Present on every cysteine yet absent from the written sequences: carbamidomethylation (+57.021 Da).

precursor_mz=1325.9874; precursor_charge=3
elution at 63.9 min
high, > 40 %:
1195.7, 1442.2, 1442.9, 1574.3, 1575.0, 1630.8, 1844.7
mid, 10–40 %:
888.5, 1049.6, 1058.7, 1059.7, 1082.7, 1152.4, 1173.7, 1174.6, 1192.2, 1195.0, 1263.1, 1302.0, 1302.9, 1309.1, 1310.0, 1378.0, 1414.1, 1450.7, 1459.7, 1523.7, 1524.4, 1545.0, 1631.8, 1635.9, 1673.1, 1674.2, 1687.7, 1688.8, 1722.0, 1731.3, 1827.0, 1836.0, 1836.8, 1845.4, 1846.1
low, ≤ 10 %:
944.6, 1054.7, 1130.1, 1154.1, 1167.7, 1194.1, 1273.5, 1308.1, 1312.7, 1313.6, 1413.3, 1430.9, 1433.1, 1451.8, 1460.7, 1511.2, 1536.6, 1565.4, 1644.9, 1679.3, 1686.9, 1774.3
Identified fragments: -
Likeliest peptide: unknown
Neutral mass: 3974.940 Da

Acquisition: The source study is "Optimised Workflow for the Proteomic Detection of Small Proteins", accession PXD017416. The sample is from Bacillus subtilis subsp. subtilis str. 168. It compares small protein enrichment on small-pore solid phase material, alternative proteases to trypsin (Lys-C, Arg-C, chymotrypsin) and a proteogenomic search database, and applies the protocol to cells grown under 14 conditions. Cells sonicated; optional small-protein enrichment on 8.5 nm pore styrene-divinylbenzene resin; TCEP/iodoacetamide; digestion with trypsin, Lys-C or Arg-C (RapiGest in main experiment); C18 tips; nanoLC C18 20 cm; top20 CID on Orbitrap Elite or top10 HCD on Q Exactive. Experimental condition: strain: 168 trp+; material: cells (intracellular proteins); extract: Arg-C digest; method: LTQ Orbitrap Elite, CID. The digestion used trypsin. Fragmentation used: CID. Expect fragment mass errors of up to 0.5 m/z.